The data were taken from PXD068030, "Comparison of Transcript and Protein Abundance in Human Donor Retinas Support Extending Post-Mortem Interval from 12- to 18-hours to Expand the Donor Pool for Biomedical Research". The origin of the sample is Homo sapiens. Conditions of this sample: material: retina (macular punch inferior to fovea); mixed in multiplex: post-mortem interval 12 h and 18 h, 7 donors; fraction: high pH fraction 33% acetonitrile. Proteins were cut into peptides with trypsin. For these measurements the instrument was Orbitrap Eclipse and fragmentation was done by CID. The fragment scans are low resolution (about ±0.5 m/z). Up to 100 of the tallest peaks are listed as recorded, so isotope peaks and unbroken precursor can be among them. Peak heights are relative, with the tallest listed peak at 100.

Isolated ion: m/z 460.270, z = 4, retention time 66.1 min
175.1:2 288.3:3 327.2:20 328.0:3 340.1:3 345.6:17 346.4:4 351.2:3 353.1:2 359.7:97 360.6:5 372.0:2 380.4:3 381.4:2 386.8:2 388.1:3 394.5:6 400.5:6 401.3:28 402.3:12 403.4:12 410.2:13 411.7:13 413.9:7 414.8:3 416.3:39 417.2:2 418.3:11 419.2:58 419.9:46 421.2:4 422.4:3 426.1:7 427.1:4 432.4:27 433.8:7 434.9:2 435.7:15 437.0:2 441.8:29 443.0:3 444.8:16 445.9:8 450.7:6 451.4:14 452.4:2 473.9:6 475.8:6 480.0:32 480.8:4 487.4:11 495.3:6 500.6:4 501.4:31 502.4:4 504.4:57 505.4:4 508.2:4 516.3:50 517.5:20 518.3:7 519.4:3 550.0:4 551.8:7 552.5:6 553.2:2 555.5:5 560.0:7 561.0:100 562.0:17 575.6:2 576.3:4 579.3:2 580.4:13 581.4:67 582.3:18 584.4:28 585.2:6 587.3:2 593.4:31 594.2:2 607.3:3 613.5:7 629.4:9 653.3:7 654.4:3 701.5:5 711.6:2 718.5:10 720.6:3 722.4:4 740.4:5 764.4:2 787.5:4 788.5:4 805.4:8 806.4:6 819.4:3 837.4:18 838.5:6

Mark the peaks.
  561.0 y10^2+
  359.7 b3^2+
  581.4 b2
  419.2 y7^2+
  504.4 y9^2+
  516.3 y4
  416.3 b4^2+
  480.0 b10^3+
  593.4 b8^2+
  501.4 b6^2+
  441.8 b9^3+
  584.4 b8-H2O^2+
  401.3 y3
  327.2 y5^2+
  837.4 y7
  582.3 b2 13C
  444.8 b5^2+
  410.2 y7-H2O^2+
  418.3 b1
  718.5 b3
  629.4 y11^2+
  653.3 y5
  838.5 y7 13C
  740.4 y6
  288.3 y2
  654.4 y5 13C
  175.1 y1

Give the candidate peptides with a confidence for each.
(tmtpro)-LYHLGLPSHDLLR - 0.99

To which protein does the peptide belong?
Isoform 1 of Sterile alpha motif domain-containing protein 11 (SAMD11, Q96NU1-1), residues 26 to 38 (shared; other genes: 1).

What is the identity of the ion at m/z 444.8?
Peak m/z 444.8 -> b5^2+: the first 5 residues (LYHLG), charge 2+.

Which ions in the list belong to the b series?
b1, b2, b3, b4, b5, b6, b8, b9 and b10.

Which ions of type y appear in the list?
y1, y2, y3, y4, y5, y6, y7, y9, y10 and y11.